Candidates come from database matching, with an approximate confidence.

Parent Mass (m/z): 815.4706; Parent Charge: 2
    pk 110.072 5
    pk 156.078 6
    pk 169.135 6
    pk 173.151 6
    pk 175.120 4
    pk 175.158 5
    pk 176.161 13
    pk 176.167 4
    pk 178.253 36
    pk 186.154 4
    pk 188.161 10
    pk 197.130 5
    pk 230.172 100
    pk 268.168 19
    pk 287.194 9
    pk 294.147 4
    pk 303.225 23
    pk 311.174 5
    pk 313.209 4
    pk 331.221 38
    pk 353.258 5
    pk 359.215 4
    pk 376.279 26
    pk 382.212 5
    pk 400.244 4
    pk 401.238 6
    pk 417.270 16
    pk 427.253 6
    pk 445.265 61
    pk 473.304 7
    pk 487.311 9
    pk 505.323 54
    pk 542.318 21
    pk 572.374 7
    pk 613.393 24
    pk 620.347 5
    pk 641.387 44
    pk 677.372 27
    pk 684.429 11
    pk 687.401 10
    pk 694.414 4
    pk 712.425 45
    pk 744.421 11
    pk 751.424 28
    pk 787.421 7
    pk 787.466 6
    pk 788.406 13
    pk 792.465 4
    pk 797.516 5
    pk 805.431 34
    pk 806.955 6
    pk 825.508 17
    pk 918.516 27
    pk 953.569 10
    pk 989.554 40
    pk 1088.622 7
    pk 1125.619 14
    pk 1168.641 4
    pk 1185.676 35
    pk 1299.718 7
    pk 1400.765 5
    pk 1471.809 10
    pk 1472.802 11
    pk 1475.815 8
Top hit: [TMT6plex]-TNPVAIQGDEK[TMT6plex]
Conf.: firm
PTMs: a TMT 6/10/11-plex tag on the N-terminus and a TMT 6/10/11-plex tag on K11; Elemental formula: C65[13C]8H122N16[15N]2O23; Intensity explained: 77%; Backbone bonds with an ion: 10 of 10; Observed mass: 1628.927 Da; Specificity: one end was not made by the enzyme; Order not fixed by the main ion series: none
Identified fragments: 169.135 [internal PV-CO], 197.130 [internal PV], 230.172 [tag ion], 268.168 [internal PVA], 303.225 [a1], 311.174 [internal NPV], 331.221 [b1], 376.279 [y1], 382.212 [internal NPVA], 417.270 [a2], 427.253 [b2-H2O], 445.265 [b2], 487.311 [y2-H2O], 505.323 [y2], 542.318 [b3], 613.393 [a4], 620.347 [y3], 641.387 [b4], 677.372 [y4], 684.429 [a5], 694.414 [b5-H2O], 712.425 [b5], 787.421 [y5-H2O], 788.406 [y5-NH3], 797.516 [a6], 805.431 [y5], 806.955 [parent-NH3++], 825.508 [b6], 918.516 [y6], 953.569 [b7], 989.554 [y7], 1088.622 [y8], 1125.619 [b9], 1168.641 [y9-NH3], 1185.676 [y9], 1299.718 [y10]

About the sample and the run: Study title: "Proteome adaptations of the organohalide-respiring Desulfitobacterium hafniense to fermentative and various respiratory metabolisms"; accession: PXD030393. organism=Desulfitobacterium hafniense DCB-2. Sample conditions: strain: DCB-2; material: cells; extract: OFF-Gel peptide fraction; fraction: 01. Proteins were digested with trypsin. How were the spectra acquired? On Orbitrap Fusion Lumos, using HCD.